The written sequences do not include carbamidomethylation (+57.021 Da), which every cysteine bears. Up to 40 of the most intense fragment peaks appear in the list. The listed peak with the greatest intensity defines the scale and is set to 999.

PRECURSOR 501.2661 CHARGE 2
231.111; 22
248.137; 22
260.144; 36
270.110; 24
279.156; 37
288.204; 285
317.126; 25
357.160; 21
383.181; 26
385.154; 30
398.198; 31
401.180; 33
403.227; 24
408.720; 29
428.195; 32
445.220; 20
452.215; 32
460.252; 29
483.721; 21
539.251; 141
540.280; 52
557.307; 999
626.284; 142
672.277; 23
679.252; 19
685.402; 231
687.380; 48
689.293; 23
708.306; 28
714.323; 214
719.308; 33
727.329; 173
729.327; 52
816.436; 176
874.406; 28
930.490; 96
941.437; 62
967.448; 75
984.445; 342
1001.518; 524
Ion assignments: y2 288.204, y3 403.227, y4 460.252, y5 557.307, y5++ 279.156, y6 685.402, y7 816.436, y7++ 408.720, y8 930.490, b3 317.126, b4 445.220, b7 714.323, y5-NH3 540.280, b4-NH3 428.195, p 1001.518, int. MK 260.144, int. PGD 270.110
Putative peptide: ANMKPGDIR, 0.99
Elemental formula: C41H72N14O13S
Monoisotopic mass: 1000.5124 Da
Error: +5.2 ppm
Matched intensity: 66%
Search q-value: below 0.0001
From protein: TonB-dependent receptor, plug (Fjoh_3092, A5FFB9)
Residues: 141-149
Taxon: Flavobacterium johnsoniae
Order taken from the database: I8-R9
Probable second peptide in the scan: QFTSSSSMK [z=2] - y4 452.215, y5 539.251, y6 626.284, y7 727.329

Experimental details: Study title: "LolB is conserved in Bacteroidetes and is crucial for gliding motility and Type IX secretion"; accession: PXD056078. The specimen is from Flavobacterium johnsoniae. Proteolysis: trypsin. The instrument in this experiment was timsTOF Pro.